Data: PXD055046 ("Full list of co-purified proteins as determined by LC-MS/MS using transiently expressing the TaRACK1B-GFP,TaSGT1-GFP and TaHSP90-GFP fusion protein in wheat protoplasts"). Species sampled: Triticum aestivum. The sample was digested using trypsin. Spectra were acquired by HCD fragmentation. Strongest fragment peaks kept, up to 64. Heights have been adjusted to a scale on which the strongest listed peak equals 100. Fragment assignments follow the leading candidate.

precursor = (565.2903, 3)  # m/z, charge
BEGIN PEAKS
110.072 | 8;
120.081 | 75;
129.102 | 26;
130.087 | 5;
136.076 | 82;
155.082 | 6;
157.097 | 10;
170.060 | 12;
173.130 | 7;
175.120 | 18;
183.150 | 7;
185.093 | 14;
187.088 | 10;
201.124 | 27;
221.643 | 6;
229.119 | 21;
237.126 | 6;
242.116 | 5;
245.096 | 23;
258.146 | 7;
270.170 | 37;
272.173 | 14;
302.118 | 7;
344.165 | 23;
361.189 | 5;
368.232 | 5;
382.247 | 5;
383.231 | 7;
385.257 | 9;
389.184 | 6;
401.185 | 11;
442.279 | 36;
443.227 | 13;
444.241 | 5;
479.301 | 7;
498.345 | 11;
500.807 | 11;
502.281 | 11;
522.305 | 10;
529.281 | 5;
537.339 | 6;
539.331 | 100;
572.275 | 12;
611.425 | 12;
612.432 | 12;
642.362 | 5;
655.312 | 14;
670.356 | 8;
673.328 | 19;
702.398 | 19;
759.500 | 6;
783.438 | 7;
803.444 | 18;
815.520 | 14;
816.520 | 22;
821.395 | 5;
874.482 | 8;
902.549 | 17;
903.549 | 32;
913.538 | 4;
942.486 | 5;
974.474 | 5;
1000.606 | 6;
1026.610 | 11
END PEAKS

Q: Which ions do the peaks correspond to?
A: 175.120 is y1 +R | 442.279 is y4 +PLG | 221.643 is y4^2+ | 539.331 is y5 +P | 270.170 is y5^2+ | 702.398 is y6 +Y | 803.444 is y7 +T | 874.482 is y8 +A | 245.096 is b2 +PM(+15.99) | 344.165 is b3 +V | 572.275 is b5 +VE | 673.328 is b6 +T | 522.305 is y5-NH3 | 655.312 is b6-H2O | 974.474 is b9-H2O | 201.124 is internal-VE-CO | 229.119 is internal-VE | 120.081 is imm(F) | 136.076 is imm(Y)

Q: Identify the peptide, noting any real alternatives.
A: PM(+15.99)VVETFATYPPLGR
Probability correct: 0.90
Competing matches: P(+15.99)MVVETFATYPPLGR (0.05)
Too few site-determining ions to place the modification firmly.